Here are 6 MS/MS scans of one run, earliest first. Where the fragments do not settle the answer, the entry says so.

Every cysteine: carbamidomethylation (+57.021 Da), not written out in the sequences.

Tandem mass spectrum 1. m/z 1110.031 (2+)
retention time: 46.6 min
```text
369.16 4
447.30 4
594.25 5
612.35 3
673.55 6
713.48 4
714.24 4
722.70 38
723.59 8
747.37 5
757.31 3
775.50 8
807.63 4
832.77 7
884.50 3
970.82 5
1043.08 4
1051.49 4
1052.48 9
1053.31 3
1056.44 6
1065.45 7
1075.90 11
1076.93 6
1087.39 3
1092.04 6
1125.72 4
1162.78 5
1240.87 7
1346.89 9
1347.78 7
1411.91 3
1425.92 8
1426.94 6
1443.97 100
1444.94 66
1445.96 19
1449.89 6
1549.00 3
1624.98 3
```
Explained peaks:
447.30,y4
673.55,y6
1075.90,y10
1162.78,y11
1346.89,y13
1443.97,y14
722.70,y14(2+)
832.77,y16(2+)
970.82,y18(2+)
1052.48,y19(2+)
612.35,b5
775.50,b6
1056.44,b9
1240.87,b11
1425.92,y14-H2O
594.25,b5-H2O
757.31,b6-H2O
1125.72,b10-H2O
747.37,a6
1076.93,y10 M+1
1347.78,y13 M+1
1444.94,y14 M+1
Possible identities:
- DYFEGYPPSSPSFAILKDGK via the M+1 peak [99%]

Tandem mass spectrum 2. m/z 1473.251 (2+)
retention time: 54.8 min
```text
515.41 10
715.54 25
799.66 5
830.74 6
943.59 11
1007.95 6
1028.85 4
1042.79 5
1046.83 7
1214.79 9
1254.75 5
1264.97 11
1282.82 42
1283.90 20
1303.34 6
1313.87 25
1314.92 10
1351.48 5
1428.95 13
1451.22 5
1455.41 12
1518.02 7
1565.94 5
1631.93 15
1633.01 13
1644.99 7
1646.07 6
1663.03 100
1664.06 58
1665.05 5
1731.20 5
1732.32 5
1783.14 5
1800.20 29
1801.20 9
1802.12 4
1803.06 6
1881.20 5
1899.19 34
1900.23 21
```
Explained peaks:
515.41,y5
715.54,y7
830.74,y8
943.59,y9
1042.79,y10
1214.79,y12
1313.87,y13
1428.95,y14
1565.94,y15
1663.03,y16
1800.20,y17
1899.19,y18
1007.95,y19(2+)
1046.83,b10
1282.82,b12
1631.93,b15
1644.99,y16-H2O
1783.14,y17-NH3
1881.20,y18-H2O
799.66,b8-NH3
1254.75,a12
1283.90,b12 M+1
1314.92,y13 M+1
1633.01,b15 M+1
1664.06,y16 M+1
1801.20,y17 M+1
1900.23,y18 M+1
Possible identities:
- AGLVTFNLDDVHPHDVATVLDAEGIAVR via the M+1 peak [85%]
- AGLVTFN[+0.9840]LDDVHPHDVATVLDAEGIAVR [10%]

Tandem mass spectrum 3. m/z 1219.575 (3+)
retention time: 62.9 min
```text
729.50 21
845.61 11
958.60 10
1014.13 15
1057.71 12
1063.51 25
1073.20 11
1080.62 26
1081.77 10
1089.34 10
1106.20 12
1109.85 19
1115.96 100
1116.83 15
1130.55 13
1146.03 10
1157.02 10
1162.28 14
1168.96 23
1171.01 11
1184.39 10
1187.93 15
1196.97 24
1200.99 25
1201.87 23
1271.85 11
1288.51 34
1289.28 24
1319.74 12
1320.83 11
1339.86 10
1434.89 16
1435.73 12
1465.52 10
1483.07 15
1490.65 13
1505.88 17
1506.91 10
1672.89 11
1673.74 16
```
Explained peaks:
729.50,y7
958.60,y9
1057.71,y10
1319.74,y12
1434.89,y13
1505.88,y14
1288.51,y24(2+)
1115.96,y31(3+)
1080.62,b9
845.61,b15(2+)
1168.96,b21(2+)
1063.51,b9-NH3
1081.77,b9 M+1
1320.83,y12 M+1
1435.73,y13 M+1
1506.91,y14 M+1
Possible identities:
- FYPGEEKNDPELAKAFAELADVYVNDAFGAAHR via the M+2 peak [75%]
- FYPGEEKNDPELAKAFAELADVYVN[+0.9840]DAFGAAHR via the M+1 peak [5%]
- FYPGEEKN[+0.9840]DPELAKAFAELADVYVNDAFGAAHR via the M+1 peak [5%]

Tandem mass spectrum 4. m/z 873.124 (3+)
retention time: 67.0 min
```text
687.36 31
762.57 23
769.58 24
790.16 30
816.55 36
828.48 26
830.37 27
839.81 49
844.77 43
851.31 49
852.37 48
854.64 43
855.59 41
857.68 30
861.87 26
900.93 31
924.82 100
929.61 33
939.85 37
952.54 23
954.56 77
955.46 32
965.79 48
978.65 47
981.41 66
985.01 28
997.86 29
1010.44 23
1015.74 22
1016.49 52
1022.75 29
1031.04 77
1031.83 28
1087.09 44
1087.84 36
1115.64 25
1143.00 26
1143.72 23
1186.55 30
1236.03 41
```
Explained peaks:
687.36,y6
816.55,y7
929.61,y8
1115.64,y10
790.16,y14(2+)
839.81,y15(2+)
924.82,y17(2+)
981.41,y18(2+)
1031.04,y19(2+)
1087.09,y20(2+)
769.58,b7
939.85,b9
844.77,b16(2+)
965.79,b18(2+)
1022.75,b19(2+)
1186.55,b22(2+)
1236.03,b23(2+)
Possible identities:
- SDLQLVLGLVTSKFGELENPDDVK via the M+1 peak [90%]

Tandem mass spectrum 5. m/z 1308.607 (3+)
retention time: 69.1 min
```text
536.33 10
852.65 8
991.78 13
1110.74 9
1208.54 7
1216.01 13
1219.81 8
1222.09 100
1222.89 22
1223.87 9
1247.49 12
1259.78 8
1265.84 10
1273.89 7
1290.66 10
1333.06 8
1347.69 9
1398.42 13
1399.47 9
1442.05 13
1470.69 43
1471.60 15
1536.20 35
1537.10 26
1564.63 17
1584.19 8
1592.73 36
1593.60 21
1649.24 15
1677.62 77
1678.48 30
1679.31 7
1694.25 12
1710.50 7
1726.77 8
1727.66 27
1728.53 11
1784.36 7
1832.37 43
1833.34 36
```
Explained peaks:
536.33,y4
1347.69,y22(2+)
1398.42,y23(2+)
1442.05,y24(2+)
1649.24,y28(2+)
1677.62,y29(2+)
1726.77,y30(2+)
1832.37,y32(2+)
852.65,b8
1694.25,b30(2+)
Possible identities:
- MQPLVGIIMGSTSDWETMKHACDILDELN[+0.9840]VPYEK via the M+2 peak [70%]

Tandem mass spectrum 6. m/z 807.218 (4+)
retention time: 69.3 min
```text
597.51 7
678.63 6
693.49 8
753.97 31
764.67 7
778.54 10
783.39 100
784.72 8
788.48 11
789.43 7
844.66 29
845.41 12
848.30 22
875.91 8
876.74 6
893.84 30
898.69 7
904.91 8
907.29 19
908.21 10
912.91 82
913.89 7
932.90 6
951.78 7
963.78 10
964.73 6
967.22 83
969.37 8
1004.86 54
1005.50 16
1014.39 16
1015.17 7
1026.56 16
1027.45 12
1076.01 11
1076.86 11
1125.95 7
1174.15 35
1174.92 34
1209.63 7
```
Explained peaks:
848.30,y15(2+)
904.91,y16(2+)
969.37,y17(2+)
1026.56,y18(2+)
1076.01,y19(2+)
1125.95,y20(2+)
1174.15,y21(2+)
783.39,y21(3+)
1209.63,y22(2+)
844.66,y23(3+)
893.84,y24(3+)
912.91,y25(3+)
967.22,y26(3+)
1004.86,y27(3+)
693.49,b6
963.78,b18(2+)
788.48,b7-H2O
778.54,a7
789.43,b7-H2O M+1
Possible identities:
- LVIYGFLAPVVN[+0.9840]ELPIEGVKKQLVSVIER via the M+2 peak [45%]
- LVIYGFLAPVVNELPIEGVKKQ[+0.9840]LVSVIER via the M+2 peak [30%]

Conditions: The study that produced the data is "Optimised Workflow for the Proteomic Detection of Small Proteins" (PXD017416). The sample was prepared from Bacillus subtilis subsp. subtilis str. 168. The sample: strain: 168 trp+; material: cells (intracellular proteins); extract: Arg-C digest; method: LTQ Orbitrap Elite, CID. Precursor fragmentation: CID. Expect fragment mass errors of up to 0.5 m/z.